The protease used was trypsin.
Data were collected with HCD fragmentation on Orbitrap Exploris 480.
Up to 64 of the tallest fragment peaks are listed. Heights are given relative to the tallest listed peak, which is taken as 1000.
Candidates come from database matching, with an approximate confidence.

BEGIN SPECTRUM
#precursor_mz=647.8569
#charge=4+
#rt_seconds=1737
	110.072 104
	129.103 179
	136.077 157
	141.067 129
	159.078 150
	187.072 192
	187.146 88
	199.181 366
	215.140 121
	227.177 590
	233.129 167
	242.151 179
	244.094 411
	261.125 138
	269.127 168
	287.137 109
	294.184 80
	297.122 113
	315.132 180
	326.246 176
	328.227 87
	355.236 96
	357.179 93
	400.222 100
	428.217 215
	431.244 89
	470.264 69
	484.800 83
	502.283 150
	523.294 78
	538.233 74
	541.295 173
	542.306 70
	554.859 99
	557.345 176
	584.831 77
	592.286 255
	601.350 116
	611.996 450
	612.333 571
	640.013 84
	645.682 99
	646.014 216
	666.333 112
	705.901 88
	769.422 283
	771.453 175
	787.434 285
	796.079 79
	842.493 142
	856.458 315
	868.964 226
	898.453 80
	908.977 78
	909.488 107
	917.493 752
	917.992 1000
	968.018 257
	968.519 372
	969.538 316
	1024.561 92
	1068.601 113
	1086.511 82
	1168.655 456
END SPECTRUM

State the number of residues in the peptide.
24 amino acid residues.

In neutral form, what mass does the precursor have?
(m/z − 1.00728) × 4 = 2587.398 Da.

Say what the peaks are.
imm H = 110.072, y1-H2O = 129.103, imm Y = 136.077, a2 = 159.078, b2 = 187.072, internal-IT-CO = 187.146, internal-LL-CO = 199.181, internal-IT = 215.140, internal-LL = 227.177, internal-PY-CO = 233.129, internal-GAL = 242.151, b3 = 244.094, internal-PY = 261.125, a4 = 287.137, y2 = 294.184, b4-H2O = 297.122, b4 = 315.132, internal-LIT = 328.227, internal-GALL = 355.236, internal-DGAL = 357.179, a5 = 400.222, b5 = 428.217, y3 = 431.244, y4 = 502.283, b6-H2O = 523.294, internal-PYYN = 538.233, b6 = 541.295, y11++ = 584.831, y5 = 601.350, y16+++ = 611.996, y16+++ 13C = 612.333, y17+++ = 645.682, y17+++ 13C = 646.014, internal-PYYNK = 666.333, y13++ = 705.901, y7 = 771.453, y14++ = 787.434, y8 = 842.493, y15++ = 868.964, y16-NH3++ = 908.977, b17++ = 909.488, y16++ = 917.493, y16++ 13C = 917.992, y17++ = 968.018, y17++ 13C = 968.519, y18++ = 1024.561, y11 = 1168.655

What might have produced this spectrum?
  ADGALLITPYYNKPTQAGLVAHFK - high

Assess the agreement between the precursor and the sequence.
Calculation gives m/z 647.8522, hence an error of +7.2 ppm.